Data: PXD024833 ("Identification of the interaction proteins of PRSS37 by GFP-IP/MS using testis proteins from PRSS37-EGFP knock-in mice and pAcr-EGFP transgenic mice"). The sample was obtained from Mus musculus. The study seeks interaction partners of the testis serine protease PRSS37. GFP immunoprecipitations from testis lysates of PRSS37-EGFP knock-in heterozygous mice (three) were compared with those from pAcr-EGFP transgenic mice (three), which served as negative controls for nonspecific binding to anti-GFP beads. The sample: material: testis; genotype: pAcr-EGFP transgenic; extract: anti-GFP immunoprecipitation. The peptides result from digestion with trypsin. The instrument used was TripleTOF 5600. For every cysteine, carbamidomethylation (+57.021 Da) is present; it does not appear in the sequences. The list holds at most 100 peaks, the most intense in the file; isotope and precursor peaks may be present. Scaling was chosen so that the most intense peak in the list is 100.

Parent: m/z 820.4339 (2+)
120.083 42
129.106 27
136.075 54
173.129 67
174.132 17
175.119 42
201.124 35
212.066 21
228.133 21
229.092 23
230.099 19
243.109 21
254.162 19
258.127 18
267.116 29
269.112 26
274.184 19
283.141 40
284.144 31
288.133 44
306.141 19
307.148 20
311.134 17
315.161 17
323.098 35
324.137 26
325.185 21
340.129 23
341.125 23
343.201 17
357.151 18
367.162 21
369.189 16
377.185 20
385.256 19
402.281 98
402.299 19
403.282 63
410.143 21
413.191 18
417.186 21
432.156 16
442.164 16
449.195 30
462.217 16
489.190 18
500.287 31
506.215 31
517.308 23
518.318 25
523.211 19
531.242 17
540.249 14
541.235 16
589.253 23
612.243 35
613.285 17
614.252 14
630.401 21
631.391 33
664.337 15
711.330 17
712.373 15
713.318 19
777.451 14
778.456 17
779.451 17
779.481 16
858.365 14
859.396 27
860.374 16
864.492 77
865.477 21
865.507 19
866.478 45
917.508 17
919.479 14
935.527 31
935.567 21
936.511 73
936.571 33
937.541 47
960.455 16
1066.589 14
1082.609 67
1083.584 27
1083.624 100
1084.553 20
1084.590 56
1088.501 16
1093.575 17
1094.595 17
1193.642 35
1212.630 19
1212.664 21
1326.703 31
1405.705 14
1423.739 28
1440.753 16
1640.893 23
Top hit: SLNNQFASFIDKVR isolated at M+1
Match probability: 0.85
Molecular formula: C73H115N21O22
Calculated monoisotopic mass: 1637.8526 Da
Intensity explained: 27%
Measured neutral mass: 1638.853 Da (M+1 peak)
Assignments:
120.083: immonium F
173.129: a2
174.132: a2 iso1
175.119: y1
201.124: b2
274.184: y2
315.161: b3
357.151: int NNQ
385.256: y3-17
402.281: y3
500.287: y4-17
517.308: y4
540.249: b5-17
630.401: y5
777.451: y6
778.456: y6 iso1
864.492: y7
917.508: y8-18
935.527: y8
1082.609: y9
1193.642: y10-17